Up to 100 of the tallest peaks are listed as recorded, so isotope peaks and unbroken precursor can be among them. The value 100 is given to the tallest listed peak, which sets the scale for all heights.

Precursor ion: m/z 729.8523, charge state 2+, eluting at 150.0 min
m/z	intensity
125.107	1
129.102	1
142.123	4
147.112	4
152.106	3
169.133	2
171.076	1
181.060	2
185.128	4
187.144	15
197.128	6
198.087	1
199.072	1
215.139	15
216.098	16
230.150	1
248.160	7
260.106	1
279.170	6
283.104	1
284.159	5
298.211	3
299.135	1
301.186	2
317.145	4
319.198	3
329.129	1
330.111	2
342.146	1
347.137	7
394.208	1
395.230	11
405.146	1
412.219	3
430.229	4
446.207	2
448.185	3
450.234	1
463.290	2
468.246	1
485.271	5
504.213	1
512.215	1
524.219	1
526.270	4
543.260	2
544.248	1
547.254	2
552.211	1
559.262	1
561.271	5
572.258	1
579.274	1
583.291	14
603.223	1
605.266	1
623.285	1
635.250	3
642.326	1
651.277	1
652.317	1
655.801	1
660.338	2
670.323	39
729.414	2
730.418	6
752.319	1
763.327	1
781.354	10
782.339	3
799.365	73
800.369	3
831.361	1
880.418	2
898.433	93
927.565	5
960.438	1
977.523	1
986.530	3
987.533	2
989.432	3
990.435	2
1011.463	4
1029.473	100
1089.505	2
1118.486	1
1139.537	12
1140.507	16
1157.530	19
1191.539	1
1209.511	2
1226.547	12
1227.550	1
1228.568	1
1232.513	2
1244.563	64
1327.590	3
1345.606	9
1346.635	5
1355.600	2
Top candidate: LTSQMVESGMFTK
Match confidence: near certain, 99%
Modified residues: none; Formula: C62H103N15O21S2; Precursor mass error: +0.4 ppm; Share of listed intensity explained: 83%; Backbone bonds with an ion: 12 of 12; Protein: Phosphoenolpyruvate carboxykinase [GTP] (pckG, A0A0V8RYG4); Protein positions: 49-61; Precursor neutral mass: 1457.690 Da; Stretches of unproven order: none
Explained peaks:
- 1029.47: y9
- 898.43: y8
- 799.37: y7
- 1244.56: y11
- 670.32: y6
- 1157.53: y10
- 216.10: int. SQ
- 1140.51: y10-NH3
- 187.14: a2
- 215.14: b2
- 583.29: y5
- 1226.55: y11-H2O
- 395.23: y3
- 781.35: y7-H2O
- 1345.61: y12
- 347.14: int. SQM
- 248.16: y2
- 197.13: b2-H2O
- 561.27: b5
- 284.16: b3-H2O
- 1011.46: y9-H2O
- 317.15: int. TSQ
- 430.23: b4
- 147.11: y1
- 526.27: y4
- 448.19: int. TSQM
- 412.22: b4-H2O
- 800.37: y7 iso1
- 1327.59: y12-H2O
- 782.34: y7-NH3
- 880.42: y8-H2O
- 446.21: int. SQMV
- 660.34: b6
- 543.26: b5-H2O
- 129.10: y1-H2O
- 198.09: int. SQ-H2O
- 642.33: b6-H2O
- 329.13: int. SQM-H2O
- 1227.55: y11-H2O iso1
- 299.14: int. TSQ-H2O
- 230.15: y2-H2O
- 652.32: y6-H2O
- 405.15: int. ESGM
- 260.11: int. QM
- 544.25: b5-NH3
- 579.27: y10(2+)

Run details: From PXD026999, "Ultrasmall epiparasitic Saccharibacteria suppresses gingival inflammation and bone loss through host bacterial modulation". The sample analysed here came from Schaalia odontolytica. The study asks how association with the ultrasmall epibiont Saccharibacteria (TM7) changes its host bacterium Schaalia odontolytica XH001 and its ability to induce periodontal inflammation. Cell wall proteomes of XH001 cultures with and without the TM7 epibiont (5 biological replicates each) were compared by nanoLC-MS/MS. Recorded for this sample: material: cell wall; medium: brain heart infusion (BHI) broth; time: 24 h growth; extract: mutanolysin-released cell wall proteins. Digestion of the proteins employed trypsin. The measurements were made on Orbitrap Fusion.